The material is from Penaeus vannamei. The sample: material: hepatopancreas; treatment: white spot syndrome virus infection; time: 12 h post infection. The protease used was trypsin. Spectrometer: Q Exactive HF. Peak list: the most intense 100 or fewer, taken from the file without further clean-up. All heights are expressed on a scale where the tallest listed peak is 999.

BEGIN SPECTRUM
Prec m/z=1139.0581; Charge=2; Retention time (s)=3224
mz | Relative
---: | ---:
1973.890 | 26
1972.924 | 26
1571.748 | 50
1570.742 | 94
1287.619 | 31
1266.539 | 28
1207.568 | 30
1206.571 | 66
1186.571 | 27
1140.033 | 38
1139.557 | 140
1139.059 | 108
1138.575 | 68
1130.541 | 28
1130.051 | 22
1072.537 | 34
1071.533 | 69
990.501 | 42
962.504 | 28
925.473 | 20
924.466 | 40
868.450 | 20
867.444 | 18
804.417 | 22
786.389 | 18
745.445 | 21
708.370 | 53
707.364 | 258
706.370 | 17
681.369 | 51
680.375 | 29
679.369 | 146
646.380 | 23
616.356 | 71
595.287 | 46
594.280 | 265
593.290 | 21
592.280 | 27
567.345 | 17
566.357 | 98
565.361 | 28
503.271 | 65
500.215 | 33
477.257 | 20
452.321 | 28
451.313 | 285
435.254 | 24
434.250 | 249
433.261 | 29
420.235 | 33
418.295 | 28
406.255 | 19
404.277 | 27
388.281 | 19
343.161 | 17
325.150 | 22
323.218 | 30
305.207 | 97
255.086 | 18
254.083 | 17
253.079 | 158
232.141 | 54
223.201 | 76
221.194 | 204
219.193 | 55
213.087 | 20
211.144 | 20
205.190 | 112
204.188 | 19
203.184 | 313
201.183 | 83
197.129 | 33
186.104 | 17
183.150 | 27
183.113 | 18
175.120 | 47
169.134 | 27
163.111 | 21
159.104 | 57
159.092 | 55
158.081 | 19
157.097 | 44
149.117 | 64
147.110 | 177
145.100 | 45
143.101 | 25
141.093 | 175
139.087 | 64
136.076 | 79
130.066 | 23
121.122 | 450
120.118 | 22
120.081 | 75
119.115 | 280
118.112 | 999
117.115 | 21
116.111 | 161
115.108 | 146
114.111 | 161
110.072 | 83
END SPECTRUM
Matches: {"[+304.2054]-EC[+57.0215]LPWTDFGWDDK[+304.2054]": "almost certain, 99%"}
Mods: an iTRAQ 8-plex tag on the N-terminus, carbamidomethylation on C2 and an iTRAQ 8-plex tag on K13; Molecular formula: C90[13C]14H149N23[15N]2O30S; Calculated mass: 2276.1033 Da; Precursor mass error: -0.7 ppm; Share of listed intensity explained: 59%; Bond coverage: 11 of 12; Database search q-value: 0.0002; Order not shown by the fragments: none
Interpreted peaks:
| m/z | ion |
|---|---|
| 114.111 | tag reporter |
| 115.108 | tag reporter |
| 116.111 | tag reporter |
| 117.115 | tag reporter |
| 118.112 | tag reporter |
| 119.115 | tag reporter |
| 120.118 | tag reporter |
| 121.122 | tag reporter |
| 159.092 | imm(W) |
| 406.255 | a1 |
| 434.250 | b1 |
| 435.254 | b1 isotope |
| 451.313 | y1 |
| 452.321 | y1 isotope |
| 500.215 | int PWTD |
| 594.280 | b2 |
| 595.287 | b2 isotope |
| 679.369 | a3 |
| 680.375 | a3 isotope |
| 681.369 | y3 |
| 707.364 | b3 |
| 708.370 | b3 isotope |
| 804.417 | b4 |
| 867.444 | y4 |
| 868.450 | y4 isotope |
| 924.466 | y5 |
| 925.473 | y5 isotope |
| 962.504 | a5 |
| 990.501 | b5 |
| 1071.533 | y6 |
| 1072.537 | y6 isotope |
| 1130.051 | prec-H2O 2+ |
| 1139.059 | prec 2+ |
| 1139.557 | prec 2+ isotope |
| 1186.571 | y7 |
| 1206.571 | b7 |
| 1207.568 | b7 isotope |
| 1287.619 | y8 |
| 1570.742 | y10 |
| 1571.748 | y10 isotope |